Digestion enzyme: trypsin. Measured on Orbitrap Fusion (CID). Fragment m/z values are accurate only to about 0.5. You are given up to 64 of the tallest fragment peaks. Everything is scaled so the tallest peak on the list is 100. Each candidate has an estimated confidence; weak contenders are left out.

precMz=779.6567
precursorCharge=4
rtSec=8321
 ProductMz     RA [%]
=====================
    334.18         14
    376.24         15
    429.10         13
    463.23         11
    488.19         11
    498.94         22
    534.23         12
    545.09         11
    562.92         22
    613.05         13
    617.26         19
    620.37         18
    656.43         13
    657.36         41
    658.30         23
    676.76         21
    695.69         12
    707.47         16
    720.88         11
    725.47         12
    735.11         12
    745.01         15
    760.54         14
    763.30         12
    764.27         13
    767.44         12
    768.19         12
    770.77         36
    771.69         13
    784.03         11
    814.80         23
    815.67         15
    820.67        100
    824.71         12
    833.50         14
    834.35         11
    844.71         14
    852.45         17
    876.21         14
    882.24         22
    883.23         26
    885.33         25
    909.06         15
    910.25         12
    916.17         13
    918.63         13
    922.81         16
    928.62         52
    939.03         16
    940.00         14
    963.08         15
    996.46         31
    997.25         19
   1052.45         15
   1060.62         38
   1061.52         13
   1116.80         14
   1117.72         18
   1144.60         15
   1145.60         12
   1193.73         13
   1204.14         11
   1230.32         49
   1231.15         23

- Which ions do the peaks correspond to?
  488.19 is y_4, 617.26 is y_5 +E, 760.54 is y_12 2+, 824.71 is y_13 2+ +E, 882.24 is y_14 2+ +D, 939.03 is y_15 2+ +L, 1060.62 is y_17 2+ +QD, 707.47 is y_17 3+, 1230.32 is y_20 2+ +PEL, 820.67 is y_20 3+, 657.36 is b_4, 883.23 is b_6 +PE, 498.94 is b_7 2+ +L, 562.92 is b_8 2+ +Q, 676.76 is b_10 2+ +DL, 1193.73 is b_18 2+, 996.46 is b_7 or y_16 2+, 658.30 is b_4 M+1

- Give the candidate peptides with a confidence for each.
  LDAK[+229.1629]PELQDLDEEFRENNIEIVTR
Match confidence: 99%
Could also be: nothing close

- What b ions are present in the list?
  b4, b6, b7, b8, b10 and b18.

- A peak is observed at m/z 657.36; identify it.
  m/z 657.36 represents b_4, namely the first 4 residues (LDAK), charge 1+.

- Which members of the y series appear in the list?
  y4, y5, y12, y13, y14, y15, y17 and y20.